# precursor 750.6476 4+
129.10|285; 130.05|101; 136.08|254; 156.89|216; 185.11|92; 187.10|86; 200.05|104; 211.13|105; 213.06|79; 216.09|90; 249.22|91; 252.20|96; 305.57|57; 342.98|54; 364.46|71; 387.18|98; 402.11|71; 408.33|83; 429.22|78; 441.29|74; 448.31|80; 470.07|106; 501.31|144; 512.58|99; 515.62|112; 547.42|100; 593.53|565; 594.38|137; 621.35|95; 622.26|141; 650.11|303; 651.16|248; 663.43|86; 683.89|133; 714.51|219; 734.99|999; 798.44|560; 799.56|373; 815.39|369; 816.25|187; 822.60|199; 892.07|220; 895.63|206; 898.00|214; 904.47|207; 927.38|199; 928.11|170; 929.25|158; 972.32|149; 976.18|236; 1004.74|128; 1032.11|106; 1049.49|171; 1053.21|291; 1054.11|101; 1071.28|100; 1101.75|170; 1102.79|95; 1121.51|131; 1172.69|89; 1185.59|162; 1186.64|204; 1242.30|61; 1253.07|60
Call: RLSLWAAPPGPPLSGGLSPDSKPGGAPSSSR (prob. 99%)
Mods: none
Calculated mass: 2998.5625 Da
Explained intensity: 45%
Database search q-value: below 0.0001
Source protein: Arf-GAP with GTPase, ANK repeat and PH domain-containing protein 2 (Agap2, Q3UHD9)
Residues: 111-141
Precursor neutral mass: 2998.561 Da
Order not fixed by the main ion series: R1-W5, P12-L13, S14-K22, P23-R31
Peak assignments:
129.10|285 <a1>; 130.05|101 <unknown>; 136.08|254 <unknown>; 156.89|216 <unknown>; 185.11|92 <unknown>; 187.10|86 <unknown>; 200.05|104 <unknown>; 211.13|105 <unknown>; 213.06|79 <unknown>; 216.09|90 <unknown>; 249.22|91 <unknown>; 252.20|96 <b2-H2O>; 305.57|57 <unknown>; 342.98|54 <unknown>; 364.46|71 <b6++>; 387.18|98 <unknown>; 402.11|71 <unknown>; 408.33|83 <y9++>; 429.22|78 <unknown>; 441.29|74 <unknown>; 448.31|80 <b8++>; 470.07|106 <unknown>; 501.31|144 <unknown>; 512.58|99 <unknown>; 515.62|112 <unknown>; 547.42|100 <unknown>; 593.53|565 <unknown>; 594.38|137 <unknown>; 621.35|95 <unknown>; 622.26|141 <b12++ or y13++>; 650.11|303 <unknown>; 651.16|248 <unknown>; 663.43|86 <unknown>; 683.89|133 <unknown>; 714.51|219 <unknown>; 734.99|999 <y24+++>; 798.44|560 <b7>; 799.56|373 <b7 isotope>; 815.39|369 <y9>; 816.25|187 <y9 isotope>; 822.60|199 <y18++>; 892.07|220 <unknown>; 895.63|206 <b8>; 898.00|214 <unknown>; 904.47|207 <unknown>; 927.38|199 <y20++>; 928.11|170 <unknown>; 929.25|158 <unknown>; 972.32|149 <unknown>; 976.18|236 <y21++>; 1004.74|128 <y22++>; 1032.11|106 <unknown>; 1049.49|171 <b10>; 1053.21|291 <y23++>; 1054.11|101 <unknown>; 1071.28|100 <unknown>; 1101.75|170 <y24++>; 1102.79|95 <unknown>; 1121.51|131 <unknown>; 1172.69|89 <y26++>; 1185.59|162 <unknown>; 1186.64|204 <unknown>; 1242.30|61 <unknown>; 1253.07|60 <unknown>

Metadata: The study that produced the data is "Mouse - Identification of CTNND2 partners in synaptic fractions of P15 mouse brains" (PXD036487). The biological material was derived from Mus musculus. Sample details: strain: Swiss; material: brain synaptic membrane fraction; time: postnatal day 15. Proteolysis was carried out with trypsin. Instrument and fragmentation method: Orbitrap Fusion, HCD. Fragment m/z values are accurate only to about 0.5.